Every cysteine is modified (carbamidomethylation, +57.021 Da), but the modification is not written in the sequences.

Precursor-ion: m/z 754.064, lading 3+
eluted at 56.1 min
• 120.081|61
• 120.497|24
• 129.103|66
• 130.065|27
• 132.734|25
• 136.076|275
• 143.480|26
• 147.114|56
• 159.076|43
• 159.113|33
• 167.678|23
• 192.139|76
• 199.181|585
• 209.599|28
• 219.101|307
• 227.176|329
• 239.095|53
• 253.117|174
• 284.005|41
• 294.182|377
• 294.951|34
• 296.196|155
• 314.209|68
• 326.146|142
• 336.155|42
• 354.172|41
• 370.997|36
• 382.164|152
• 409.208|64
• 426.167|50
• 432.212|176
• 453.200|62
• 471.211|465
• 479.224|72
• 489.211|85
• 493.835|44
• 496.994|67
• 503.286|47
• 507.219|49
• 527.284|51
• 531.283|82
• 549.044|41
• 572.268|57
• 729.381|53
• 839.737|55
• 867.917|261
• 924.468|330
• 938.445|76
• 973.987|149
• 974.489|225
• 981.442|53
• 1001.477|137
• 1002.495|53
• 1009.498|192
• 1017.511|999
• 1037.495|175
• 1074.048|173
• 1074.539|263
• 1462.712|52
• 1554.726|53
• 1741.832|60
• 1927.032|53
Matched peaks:
y(1) +K	147.11
y(2) +F	294.18
y(3) +D	409.21
y(4) +Y	572.27
y(13) 2+	867.92
y(14) 2+ +L	924.47
y(15) 2+ +V	973.99
y(16) 2+ +S	1017.51
y(17) 2+ +L	1074.05
b(2) +IL	227.18
b(3) +S	314.21
y(1)-H2O	129.10
b(3)-H2O	296.20
a(2)	199.18
int. FYD	426.17
Imm-F	120.08
Imm-Y	136.08
y(15) 2+ iso1	974.49
Proposed peptides: {"ILSVLQNFREQNVFYDFK": "near certain"}
Modifications: none
Molecular formula: C106H158N26O29
Calculated mass: 2259.1688 Da
Share of listed intensity explained: 53%
Bonds covered: 9 of 17
Protein match: Kelch repeat and BTB domain-containing protein 3 (KBTBD3, Q8NAB2)
Location: 38-55
Organism: Homo sapiens
Observed mass: 2259.170 Da
Residues whose order the peaks leave open: Q6-F14

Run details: Origin (species): Homo sapiens. The protein sample was treated with trypsin for digestion. Note that fragmentation was by HCD.